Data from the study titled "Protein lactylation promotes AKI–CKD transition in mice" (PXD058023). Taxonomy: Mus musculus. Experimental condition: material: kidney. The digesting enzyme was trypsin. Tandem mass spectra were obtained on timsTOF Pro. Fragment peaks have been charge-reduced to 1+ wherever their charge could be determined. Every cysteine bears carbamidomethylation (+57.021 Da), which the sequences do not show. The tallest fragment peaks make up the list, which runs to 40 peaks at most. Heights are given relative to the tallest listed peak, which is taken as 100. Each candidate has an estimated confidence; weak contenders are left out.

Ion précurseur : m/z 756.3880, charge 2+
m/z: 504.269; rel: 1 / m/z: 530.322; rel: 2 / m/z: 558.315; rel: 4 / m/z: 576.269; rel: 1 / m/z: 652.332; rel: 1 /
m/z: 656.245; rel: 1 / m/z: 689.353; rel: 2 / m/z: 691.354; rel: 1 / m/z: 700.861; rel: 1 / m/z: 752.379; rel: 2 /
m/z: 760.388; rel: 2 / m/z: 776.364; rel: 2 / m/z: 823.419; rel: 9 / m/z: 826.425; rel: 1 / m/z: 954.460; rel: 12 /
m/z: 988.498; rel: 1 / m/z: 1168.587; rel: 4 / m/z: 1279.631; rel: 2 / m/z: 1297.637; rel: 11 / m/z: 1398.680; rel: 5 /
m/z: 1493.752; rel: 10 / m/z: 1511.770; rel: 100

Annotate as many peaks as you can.
y4 = 504.269 | a4 = 530.322 | b4 = 558.315 | internal TEK[+86.0368]M = 576.269 | b5 = 689.353 | y6 = 752.379 | b6 = 760.388 | y7 = 823.419 | y8 = 954.460 | y9 = 1168.587 | y10-18 = 1279.631 | y10 = 1297.637 | y11 = 1398.680 | p = 1511.770

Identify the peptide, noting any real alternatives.
ITEK[+86.0368]MATFEIDK (confidence 0.90)

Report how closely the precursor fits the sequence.
We calculate m/z 756.3867, so the error is +1.7 ppm.

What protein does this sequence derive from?
Insulin-degrading enzyme (Ide, Q9JHR7), residues 645 to 656.

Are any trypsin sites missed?
No missed cleavages.